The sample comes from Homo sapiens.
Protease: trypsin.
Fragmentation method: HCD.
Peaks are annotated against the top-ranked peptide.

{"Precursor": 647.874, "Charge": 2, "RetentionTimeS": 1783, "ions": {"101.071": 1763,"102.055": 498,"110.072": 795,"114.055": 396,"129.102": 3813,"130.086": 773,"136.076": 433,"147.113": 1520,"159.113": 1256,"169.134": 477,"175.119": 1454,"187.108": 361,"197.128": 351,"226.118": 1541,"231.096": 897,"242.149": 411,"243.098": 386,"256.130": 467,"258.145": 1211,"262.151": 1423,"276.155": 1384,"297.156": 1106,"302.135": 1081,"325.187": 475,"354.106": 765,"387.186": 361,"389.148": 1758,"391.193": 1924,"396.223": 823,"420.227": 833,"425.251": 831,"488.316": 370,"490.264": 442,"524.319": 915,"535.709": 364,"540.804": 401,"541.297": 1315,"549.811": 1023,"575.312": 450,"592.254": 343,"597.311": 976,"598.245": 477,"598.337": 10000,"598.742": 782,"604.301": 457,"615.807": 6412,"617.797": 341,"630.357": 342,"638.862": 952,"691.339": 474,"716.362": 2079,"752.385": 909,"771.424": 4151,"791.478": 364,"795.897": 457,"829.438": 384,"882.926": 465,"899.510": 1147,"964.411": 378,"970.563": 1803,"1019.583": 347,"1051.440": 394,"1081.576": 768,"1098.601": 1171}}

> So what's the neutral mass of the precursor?
In daltons, 1293.733, from (m/z − 1.00728) × 2.

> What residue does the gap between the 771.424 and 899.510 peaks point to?
A gap of 128.086 fits lysine (K), residue mass 128.095.

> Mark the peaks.
147.113 [y1 +K]; 276.155 [y2 +E]; 771.424 [y7]; 899.510 [y8 +K]; 970.563 [y9 +A]; 549.811 [y10 2+ +Q]; 598.337 [y11 2+ +P]; 197.128 [b2 +VP]; 325.187 [b3 +Q]; 396.223 [b4 +A]; 524.319 [b5 +K]; 791.478 [b8 +PVA]; 1019.583 [b10 +VE]; 129.102 [y1-H2O]; 130.086 [y1-NH3]; 258.145 [y2-H2O]; 387.186 [y3-H2O]; 1081.576 [y10-NH3]; 540.804 [y10-H2O 2+]; 541.297 [y10-NH3 2+]; 169.134 [a2]; 638.862 [parent-H2O 2+]; 226.118 [PQ internal]; 297.156 [PQA internal]; 425.251 [PQAK internal]; 101.071 [imm. Q]; 102.055 [imm. E]

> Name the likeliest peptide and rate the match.
#1 VPQAKPVAVEEK - 99%

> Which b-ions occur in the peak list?
b2, b3, b4, b5, b8 and b10.

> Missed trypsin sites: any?
It has none.